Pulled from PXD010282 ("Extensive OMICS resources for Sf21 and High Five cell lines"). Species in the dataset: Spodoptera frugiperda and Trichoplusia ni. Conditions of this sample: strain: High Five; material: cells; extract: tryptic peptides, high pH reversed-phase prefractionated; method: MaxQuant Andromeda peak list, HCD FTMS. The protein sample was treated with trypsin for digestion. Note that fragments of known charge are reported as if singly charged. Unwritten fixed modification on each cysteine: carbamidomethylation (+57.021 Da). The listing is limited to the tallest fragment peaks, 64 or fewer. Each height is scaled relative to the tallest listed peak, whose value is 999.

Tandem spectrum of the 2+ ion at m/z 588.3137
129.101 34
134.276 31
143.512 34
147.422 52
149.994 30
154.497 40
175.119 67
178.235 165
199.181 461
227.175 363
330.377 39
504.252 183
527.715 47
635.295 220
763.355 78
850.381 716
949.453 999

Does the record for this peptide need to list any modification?
The answer is no.

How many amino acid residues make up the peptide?
A total of 10 residues.

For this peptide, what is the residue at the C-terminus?
The residue is arginine (R).

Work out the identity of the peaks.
{"y1": 175.119, "a2": 199.181, "b2": 227.175, "y4": 504.252, "y5": 635.295, "y6": 763.355, "y7": 850.381, "y8": 949.453}

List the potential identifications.
1. LIVSQMSNQR | 0.99

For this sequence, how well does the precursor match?
That is an error of 0.0 ppm, since the calculated m/z is 588.3137.

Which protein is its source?
SFRICE_000155 (SFRICE_000155, A0A2H1VN75, Spodoptera frugiperda), residues 320 to 329; the same sequence is also encoded elsewhere (other genes: 2).

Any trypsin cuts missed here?
No missed cleavages.